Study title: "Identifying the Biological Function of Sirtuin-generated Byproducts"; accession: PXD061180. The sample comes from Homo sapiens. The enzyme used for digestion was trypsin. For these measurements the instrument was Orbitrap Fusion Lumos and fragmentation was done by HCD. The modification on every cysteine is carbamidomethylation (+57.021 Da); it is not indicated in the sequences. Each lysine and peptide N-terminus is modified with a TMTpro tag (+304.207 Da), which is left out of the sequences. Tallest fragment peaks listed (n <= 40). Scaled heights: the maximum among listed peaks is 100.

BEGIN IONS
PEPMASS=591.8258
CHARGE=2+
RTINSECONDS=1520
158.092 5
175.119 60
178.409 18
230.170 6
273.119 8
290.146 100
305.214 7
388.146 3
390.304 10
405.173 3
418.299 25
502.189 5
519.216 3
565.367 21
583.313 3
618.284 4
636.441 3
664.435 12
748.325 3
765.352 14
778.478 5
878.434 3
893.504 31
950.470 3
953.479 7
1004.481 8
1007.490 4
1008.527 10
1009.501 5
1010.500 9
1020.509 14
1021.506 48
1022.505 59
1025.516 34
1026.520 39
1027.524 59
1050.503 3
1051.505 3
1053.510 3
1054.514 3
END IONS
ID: IFVNDDR (near certain)
Elemental formula: C46[13C]7H84N12[15N]2O16 | Theoretical neutral mass: 1181.6365 Da | Matched intensity: 50% | Backbone bonds with an ion: 6 of 6 | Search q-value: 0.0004 | Protein: Interleukin enhancer-binding factor 3 (ILF3, Q12906) | Protein positions: 6-12 | Measured neutral mass: 1181.637 Da | Stretches of unproven order: none
Matched peaks: 158.09: y1-NH3+, 175.12: y1+, 273.12: y2-NH3+, 290.15: y2+, 305.21: whole tag, 388.15: y3-NH3+, 390.30: a1+, 405.17: y3+, 418.30: b1+, 502.19: y4-NH3+, 519.22: y4+, 565.37: b2+, 583.31: precursor-NH3++, 618.28: y5+, 636.44: a3+, 664.44: b3+, 748.33: y6-NH3+, 765.35: y6+, 778.48: b4+, 893.50: b5+, 1008.53: b6+